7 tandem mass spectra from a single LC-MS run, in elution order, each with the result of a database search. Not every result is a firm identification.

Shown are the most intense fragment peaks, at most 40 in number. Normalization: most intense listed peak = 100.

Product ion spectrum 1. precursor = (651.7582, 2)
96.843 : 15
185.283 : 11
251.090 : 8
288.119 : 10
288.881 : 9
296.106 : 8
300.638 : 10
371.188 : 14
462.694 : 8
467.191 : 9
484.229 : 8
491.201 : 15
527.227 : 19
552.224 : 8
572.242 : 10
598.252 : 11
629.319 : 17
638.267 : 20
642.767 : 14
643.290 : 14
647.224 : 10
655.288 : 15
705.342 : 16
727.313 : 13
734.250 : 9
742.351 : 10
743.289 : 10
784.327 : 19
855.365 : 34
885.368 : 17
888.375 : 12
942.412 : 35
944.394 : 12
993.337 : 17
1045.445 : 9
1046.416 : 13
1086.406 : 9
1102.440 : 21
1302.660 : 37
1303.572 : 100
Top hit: AEC[+57.0215]SAEQC[+57.0215]YK[+57.0215]
Confidence: low
Also possible: none
Measured neutral mass: 1301.502 Da
Peak annotations: 527.227: y3 +C[+57.0215]YK[+57.0215]; 655.288: y4 +Q; 784.327: y5 +E; 855.365: y6 +A; 942.412: y7 +S; 1102.440: y8 +C[+57.0215]; 638.267: y4-NH3; 462.694: y7-H2O++; 288.119: internal SAE

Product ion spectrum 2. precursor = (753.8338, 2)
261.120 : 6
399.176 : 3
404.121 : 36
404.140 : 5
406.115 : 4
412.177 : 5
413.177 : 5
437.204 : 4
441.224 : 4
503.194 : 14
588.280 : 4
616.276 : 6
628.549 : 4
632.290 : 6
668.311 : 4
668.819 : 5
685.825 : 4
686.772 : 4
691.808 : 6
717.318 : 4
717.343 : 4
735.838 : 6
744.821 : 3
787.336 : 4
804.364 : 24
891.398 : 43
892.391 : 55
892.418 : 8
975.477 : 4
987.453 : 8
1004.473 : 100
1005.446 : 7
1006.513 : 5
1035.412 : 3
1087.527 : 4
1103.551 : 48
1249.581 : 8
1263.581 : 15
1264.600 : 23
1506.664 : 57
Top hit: [+57.0215]-DAC[+57.0215]VISSEFHER
Confidence: low
Also possible: D[+57.0215]AC[+57.0215]VISSEFHER - very low
The doubt is over which residue is modified.
Measured neutral mass: 1505.653 Da
Peak annotations under the best match: 441.224: y3 +HER; 588.280: y4 +F; 717.343: y5 +E; 804.364: y6 +S; 891.398: y7 +S; 1004.473: y8 +I; 1103.551: y9 +V; 1263.581: y10 +C[+57.0215]; 632.290: y10++; 404.121: b3 +[+57.0215]-DAC[+57.0215]; 503.194: b4 +V; 616.276: b5 +I; 787.336: y6-NH3; 437.204: y7-H2O++; 987.453: y8-NH3; 744.821: p-H2O++; 1506.664: p

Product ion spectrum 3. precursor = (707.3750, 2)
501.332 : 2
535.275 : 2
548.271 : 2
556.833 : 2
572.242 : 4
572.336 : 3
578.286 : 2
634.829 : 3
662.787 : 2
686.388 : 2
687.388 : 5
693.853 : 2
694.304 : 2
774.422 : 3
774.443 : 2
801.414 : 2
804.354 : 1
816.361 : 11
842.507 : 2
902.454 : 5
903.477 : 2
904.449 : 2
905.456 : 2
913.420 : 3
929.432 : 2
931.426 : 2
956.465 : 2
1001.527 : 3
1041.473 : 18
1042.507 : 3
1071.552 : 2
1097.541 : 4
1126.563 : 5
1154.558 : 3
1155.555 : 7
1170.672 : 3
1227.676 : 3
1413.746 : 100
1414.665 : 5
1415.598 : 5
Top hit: [+57.0215]-ADDGRPFPQIIK
Confidence: low
Also possible: none
Measured neutral mass: 1412.735 Da
Peak annotations: 501.332: y4; 842.507: y7 +PFP; 1170.672: y10 +DGR; 572.242: b5; 816.361: b7 +PF; 913.420: b8 +P; 1041.473: b9 +Q; 1154.558: b10 +I; 634.829: y11-NH3++; 1126.563: a10; 1413.746: p

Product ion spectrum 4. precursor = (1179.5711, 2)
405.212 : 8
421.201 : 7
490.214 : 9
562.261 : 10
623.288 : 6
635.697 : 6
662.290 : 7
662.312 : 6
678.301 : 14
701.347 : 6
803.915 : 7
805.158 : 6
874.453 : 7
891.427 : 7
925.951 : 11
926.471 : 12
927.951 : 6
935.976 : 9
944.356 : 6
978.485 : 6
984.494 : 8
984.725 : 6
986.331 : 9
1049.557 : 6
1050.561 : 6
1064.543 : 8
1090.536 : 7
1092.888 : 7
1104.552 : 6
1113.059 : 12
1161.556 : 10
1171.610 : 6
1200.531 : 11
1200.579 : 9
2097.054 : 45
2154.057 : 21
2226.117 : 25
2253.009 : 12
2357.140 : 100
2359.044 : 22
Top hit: [+57.0215]-AYLSEGPYYVKPVATTAVEGAD
Confidence: low
Also possible: none
Measured neutral mass: 2357.128 Da
Peak annotations: 490.214: y5; 662.290: y7 +TA; 405.212: b3 +[+57.0215]-AYL; 678.301: b6 +SEG; 1200.579: b10; 984.494: b18++; 2097.054: b19 +E; 2154.057: b20 +G; 1113.059: b21++ +A; 925.951: b17-H2O++; 926.471: b17-NH3++; 1104.552: b21-NH3++

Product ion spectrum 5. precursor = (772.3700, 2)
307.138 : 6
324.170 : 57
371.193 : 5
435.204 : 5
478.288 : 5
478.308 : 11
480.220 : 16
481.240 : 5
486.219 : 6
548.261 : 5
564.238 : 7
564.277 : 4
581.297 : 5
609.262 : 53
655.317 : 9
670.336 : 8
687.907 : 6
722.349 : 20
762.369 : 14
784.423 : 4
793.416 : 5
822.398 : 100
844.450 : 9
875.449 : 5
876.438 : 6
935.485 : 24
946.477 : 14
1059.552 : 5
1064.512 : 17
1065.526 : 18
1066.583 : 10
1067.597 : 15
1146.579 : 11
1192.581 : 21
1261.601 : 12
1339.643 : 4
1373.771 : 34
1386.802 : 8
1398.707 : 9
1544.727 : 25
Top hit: [+57.0215]-FFQELPASDSAFK
Confidence: low
Also possible: none
Measured neutral mass: 1542.725 Da
Peak annotations: 822.398: y8; 935.485: y9 +L; 1064.512: y10 +E; 1192.581: y11 +Q; 1339.643: y12 +F; 670.336: y12++; 480.220: b3 +[+57.0215]-FFQ; 609.262: b4 +E; 722.349: b5 +L; 324.170: a2; 371.193: internal QEL

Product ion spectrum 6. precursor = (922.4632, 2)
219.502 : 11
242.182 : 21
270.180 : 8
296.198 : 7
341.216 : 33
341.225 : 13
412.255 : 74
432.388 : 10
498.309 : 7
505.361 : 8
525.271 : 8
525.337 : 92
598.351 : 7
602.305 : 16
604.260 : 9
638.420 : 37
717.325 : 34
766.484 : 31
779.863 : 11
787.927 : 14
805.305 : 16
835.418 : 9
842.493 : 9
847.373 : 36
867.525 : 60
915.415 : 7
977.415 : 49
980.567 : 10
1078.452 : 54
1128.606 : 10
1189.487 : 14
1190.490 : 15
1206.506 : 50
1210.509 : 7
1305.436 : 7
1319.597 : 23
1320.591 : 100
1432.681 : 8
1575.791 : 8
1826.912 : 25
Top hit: [+57.0215]-VIAALLQTMEDQGNQR
Confidence: moderate
Also possible: none
Measured neutral mass: 1842.912 Da
Peak annotations: 602.305: y5; 717.325: y6 +D; 977.415: y8 +ME; 1078.452: y9 +T; 1206.506: y10 +Q; 1319.597: y11 +L; 1432.681: y12 +L; 270.180: b2 +[+57.0215]-VI; 341.216: b3 +A; 412.255: b4 +A; 525.337: b5 +L; 638.420: b6 +L; 766.484: b7 +Q; 867.525: b8 +T; 1189.487: y10-NH3; 835.418: y15-H2O++; 980.567: b9-H2O; 242.182: a2; 1190.490: y10-NH3 13C

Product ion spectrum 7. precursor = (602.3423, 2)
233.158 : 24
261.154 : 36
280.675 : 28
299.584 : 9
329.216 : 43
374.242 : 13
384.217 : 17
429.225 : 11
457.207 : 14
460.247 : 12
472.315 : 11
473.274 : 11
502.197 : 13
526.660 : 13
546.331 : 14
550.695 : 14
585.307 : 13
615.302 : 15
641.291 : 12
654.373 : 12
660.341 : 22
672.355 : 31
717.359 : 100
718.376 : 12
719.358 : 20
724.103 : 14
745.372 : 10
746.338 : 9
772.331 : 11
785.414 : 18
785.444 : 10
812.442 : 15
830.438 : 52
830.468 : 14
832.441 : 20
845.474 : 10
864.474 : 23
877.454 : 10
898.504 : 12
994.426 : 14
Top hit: FLILPDMLKN
Confidence: low
Also possible: none
Measured neutral mass: 1202.670 Da
Peak annotations: 261.154: y2 +KN; 717.359: y6; 374.242: b3 +FLI; 830.438: b7; 812.442: b7-H2O; 585.307: internal PDMLK

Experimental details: The sample was obtained from Mus musculus. Conditions of this sample: material: sperm; genotype: wild type; extract: urea lysate, trypsin digest. The digesting enzyme was trypsin. Acquired on timsTOF Pro.